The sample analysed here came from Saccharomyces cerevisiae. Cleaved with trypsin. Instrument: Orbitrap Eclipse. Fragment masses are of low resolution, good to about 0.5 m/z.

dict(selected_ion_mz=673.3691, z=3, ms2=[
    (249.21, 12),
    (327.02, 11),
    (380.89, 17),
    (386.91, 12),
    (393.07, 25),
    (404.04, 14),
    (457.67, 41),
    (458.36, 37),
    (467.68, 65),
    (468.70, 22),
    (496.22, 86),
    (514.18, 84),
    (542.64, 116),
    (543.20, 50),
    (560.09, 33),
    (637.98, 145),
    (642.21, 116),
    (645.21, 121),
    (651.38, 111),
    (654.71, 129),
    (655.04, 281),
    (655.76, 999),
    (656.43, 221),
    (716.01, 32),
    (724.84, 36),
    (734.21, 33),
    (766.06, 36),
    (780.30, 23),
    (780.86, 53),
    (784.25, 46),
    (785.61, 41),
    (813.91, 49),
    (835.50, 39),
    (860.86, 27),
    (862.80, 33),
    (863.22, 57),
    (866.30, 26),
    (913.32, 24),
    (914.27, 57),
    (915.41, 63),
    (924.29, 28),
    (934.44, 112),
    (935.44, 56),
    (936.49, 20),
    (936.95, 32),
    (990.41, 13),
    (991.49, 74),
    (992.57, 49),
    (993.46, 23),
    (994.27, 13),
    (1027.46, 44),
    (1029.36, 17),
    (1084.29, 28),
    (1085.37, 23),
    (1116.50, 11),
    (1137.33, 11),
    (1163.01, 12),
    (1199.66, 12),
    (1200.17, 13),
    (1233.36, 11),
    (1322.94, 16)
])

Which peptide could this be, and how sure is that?
GHFVYFYIGPLAFLVFK
Estimated probability: 0.99

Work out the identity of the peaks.
393.07 y3, 457.67 b7(2+), 467.68 y8(2+), 496.22 y9(2+), 514.18 b8(2+), 542.64 b9(2+), 654.71 y16(3+), 862.80 b15(2+), 914.27 b7, 934.44 y8, 935.44 y8+i, 991.49 y9, 992.57 y9+i, 1027.46 b8, 1084.29 b9, 1085.37 b9+i

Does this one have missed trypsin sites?
None present.

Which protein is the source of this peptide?
Dynein light chain 1, cytoplasmic (DYN2, Q02647), residues 74 to 90.